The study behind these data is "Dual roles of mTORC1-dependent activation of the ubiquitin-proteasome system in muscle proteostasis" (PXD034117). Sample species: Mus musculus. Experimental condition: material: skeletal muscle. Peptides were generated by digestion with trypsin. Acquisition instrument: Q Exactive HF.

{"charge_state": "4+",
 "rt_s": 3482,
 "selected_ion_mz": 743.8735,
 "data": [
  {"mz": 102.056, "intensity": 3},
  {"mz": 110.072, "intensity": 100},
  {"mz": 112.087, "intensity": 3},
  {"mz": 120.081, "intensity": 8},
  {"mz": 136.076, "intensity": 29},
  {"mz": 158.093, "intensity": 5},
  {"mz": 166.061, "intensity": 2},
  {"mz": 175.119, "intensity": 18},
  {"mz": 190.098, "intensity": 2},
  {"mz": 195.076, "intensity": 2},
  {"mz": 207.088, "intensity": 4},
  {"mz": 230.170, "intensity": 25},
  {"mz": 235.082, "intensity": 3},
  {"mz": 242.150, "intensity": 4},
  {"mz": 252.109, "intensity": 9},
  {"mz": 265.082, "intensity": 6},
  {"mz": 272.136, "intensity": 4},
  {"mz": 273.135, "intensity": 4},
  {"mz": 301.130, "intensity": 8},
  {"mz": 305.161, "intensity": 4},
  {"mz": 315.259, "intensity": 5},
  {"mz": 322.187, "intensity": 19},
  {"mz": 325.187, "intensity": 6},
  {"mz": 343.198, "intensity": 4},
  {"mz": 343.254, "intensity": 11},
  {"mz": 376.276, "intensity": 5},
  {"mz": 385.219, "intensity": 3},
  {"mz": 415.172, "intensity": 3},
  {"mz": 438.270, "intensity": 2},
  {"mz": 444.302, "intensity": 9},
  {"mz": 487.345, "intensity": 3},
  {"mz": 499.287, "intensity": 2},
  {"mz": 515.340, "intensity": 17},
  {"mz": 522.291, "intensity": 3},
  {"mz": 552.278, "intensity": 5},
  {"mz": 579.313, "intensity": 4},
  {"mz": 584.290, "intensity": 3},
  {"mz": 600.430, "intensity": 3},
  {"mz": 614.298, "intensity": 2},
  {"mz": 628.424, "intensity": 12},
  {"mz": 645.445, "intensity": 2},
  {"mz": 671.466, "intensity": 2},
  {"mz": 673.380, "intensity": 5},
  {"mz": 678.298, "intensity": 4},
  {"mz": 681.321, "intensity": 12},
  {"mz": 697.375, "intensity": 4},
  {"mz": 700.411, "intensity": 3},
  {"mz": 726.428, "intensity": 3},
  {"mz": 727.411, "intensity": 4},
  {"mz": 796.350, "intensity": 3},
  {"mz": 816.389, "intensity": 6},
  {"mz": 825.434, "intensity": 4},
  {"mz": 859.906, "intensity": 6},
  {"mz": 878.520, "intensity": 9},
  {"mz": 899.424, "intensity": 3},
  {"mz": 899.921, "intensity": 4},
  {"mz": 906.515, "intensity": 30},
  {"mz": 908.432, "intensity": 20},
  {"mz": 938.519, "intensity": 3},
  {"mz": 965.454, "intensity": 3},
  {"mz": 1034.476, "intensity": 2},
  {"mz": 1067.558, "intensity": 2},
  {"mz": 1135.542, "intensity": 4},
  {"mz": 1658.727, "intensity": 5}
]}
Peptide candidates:
* (tmt)-LTALDYHNPSGFNC(cam)K(tmt)DETEFR 0.99
Matched intensity: 80% | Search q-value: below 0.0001 | Protein match: RNA transcription, translation and transport factor protein (RTRAF, Q9CQE8) | Protein positions: 6-26
Assigned peaks: 102.056 E immonium; 110.072 H immonium; 112.087 R-NH3 immonium; 120.081 F immonium; 136.076 Y immonium; 158.093 y1-NH3; 175.119 y1; 230.170 tag ion; 252.109 int(HN); 273.135 int(YH-CO); 301.130 int(YH); 305.161 y2-NH3; 315.259 a1; 322.187 y2; 343.254 b1; 415.172 int(YHN); 444.302 b2; 487.345 a3; 515.340 b3; 522.291 b7^2+; 552.278 y4; 579.313 b8^2+; 600.430 a4; 628.424 b4; 681.321 y5; 796.350 y6; 816.389 y11^2+; 859.906 y12^2+; 878.520 a6; 899.424 y13-H2O^2+; 899.921 y13-NH3^2+; 906.515 b6; 908.432 y13^2+; 965.454 y14^2+
Probable co-eluting peptide: (tmt)-M(ox)EGDLNEMEIQLSHANR (3+, m/z 744.69): 584.290 y5; 678.298 b4; 697.375 y6; 825.434 y7; 938.519 y8; 1067.558 y9